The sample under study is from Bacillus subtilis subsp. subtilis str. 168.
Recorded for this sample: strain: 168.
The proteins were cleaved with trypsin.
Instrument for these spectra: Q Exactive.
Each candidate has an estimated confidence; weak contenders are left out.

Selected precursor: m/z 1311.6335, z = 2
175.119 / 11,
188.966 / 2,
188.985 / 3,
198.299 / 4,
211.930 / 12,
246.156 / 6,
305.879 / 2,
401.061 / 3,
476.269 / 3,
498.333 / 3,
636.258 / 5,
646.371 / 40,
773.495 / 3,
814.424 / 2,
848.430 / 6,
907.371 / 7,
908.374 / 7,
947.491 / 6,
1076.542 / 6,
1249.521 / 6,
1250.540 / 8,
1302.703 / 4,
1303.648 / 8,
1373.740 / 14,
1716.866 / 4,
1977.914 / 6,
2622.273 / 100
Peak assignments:
| m/z | ion |
|---|---|
| 175.119 | y1 |
| 246.156 | y2 |
| 476.269 | y4 |
| 646.371 | y6 |
| 848.430 | y8 |
| 947.491 | y9 |
| 1076.542 | y10 |
| 1302.703 | y12 |
| 1373.740 | y13 |
| 636.258 | b5 |
| 907.371 | b8 |
| 1249.521 | b11 |
| 2622.273 | precursor |
| 908.374 | b8 isotope |
Proposed peptide: IENQEGVDNIDAILEVSDGLMVAR with a sodium ion in place of a proton (+21.982 Da); the site is not settled
Match confidence: 40%